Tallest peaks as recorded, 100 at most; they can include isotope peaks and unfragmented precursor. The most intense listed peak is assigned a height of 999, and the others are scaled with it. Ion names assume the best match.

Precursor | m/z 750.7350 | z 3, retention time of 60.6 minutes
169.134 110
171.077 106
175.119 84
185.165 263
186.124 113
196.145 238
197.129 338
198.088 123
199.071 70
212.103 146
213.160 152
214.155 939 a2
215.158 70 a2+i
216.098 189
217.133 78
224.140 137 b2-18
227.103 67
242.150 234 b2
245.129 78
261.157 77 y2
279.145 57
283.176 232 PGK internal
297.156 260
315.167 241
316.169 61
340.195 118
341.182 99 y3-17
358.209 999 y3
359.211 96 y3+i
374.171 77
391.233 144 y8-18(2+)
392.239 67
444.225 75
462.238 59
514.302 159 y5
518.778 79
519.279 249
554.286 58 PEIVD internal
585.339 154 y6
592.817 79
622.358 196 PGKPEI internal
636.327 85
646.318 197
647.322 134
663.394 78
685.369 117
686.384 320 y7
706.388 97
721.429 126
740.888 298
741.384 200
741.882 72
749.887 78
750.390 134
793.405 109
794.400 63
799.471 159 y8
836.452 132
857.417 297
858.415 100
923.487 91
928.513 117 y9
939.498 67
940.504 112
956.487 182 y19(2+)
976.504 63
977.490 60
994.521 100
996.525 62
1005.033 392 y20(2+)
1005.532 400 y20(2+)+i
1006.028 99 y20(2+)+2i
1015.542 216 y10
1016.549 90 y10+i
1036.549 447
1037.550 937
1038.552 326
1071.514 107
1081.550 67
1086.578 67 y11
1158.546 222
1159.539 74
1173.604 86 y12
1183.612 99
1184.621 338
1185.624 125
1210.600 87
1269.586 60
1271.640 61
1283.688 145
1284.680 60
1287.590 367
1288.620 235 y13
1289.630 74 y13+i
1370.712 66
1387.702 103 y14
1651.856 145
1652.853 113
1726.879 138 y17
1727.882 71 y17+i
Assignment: QIPGKPEIVDSASELTAGVPNK, 99%
Calculated mass: 2249.1903 Da
Matched intensity: 38%
Bond coverage: 15 of 21
From protein: Advanced glycosylation end product-specific receptor (AGER, Q15109)
Location: 119-140

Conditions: The specimen is from Homo sapiens. Experimental condition: material: lung tissue; clinical group: adjacent non-malignant lung tissue; method: nanoLC-MS/MS, Q Exactive Plus, data-dependent, label-free. The fragmentation method was HCD.